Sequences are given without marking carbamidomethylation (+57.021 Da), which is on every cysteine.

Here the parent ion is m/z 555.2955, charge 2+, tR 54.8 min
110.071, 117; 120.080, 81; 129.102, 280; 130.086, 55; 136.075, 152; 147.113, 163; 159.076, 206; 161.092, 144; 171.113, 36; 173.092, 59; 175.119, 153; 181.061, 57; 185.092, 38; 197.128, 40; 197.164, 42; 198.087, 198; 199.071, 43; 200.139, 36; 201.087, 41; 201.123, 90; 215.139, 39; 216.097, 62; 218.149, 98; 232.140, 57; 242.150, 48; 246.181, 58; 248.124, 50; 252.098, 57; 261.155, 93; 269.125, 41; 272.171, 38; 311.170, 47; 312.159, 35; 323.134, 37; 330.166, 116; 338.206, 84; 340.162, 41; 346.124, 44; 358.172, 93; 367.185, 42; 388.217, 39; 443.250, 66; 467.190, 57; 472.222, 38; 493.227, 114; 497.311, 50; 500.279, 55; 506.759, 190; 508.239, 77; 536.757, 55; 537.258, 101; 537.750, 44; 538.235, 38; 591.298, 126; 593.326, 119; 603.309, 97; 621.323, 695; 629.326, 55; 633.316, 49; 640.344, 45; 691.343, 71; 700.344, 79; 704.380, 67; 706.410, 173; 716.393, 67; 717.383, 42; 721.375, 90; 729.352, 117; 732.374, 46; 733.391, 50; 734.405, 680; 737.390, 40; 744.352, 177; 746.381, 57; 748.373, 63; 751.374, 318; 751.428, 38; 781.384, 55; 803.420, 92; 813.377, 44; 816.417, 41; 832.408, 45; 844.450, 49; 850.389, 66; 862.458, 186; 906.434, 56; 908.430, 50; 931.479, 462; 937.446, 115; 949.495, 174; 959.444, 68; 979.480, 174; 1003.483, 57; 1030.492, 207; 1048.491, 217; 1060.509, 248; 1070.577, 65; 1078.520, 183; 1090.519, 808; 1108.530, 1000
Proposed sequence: KYSELIQSAA (confidence 99%)
Mods: none
Theoretical neutral mass: 1108.5764 Da
Mass error: +0.0 ppm
Intensity explained: 30%
Measured neutral mass: 1108.576 Da
Fragment ions: 161.09 = y2; 248.12 = y3; 508.24 = b4; 621.32 = b5; 734.41 = b6; 862.46 = b7; 949.50 = b8; 358.17 = y4-H2O; 603.31 = b5-H2O; 716.39 = b6-H2O; 717.38 = b6-NH3; 844.45 = b7-H2O; 931.48 = b8-H2O; 593.33 = a5; 706.41 = a6; 330.17 = internal SEL; 443.25 = internal SELI; 493.23 = internal YSEL; 136.08 = imm Y

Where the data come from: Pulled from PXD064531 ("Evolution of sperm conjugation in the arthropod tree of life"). Digestion: trypsin. Acquisition was done on Orbitrap Fusion Lumos.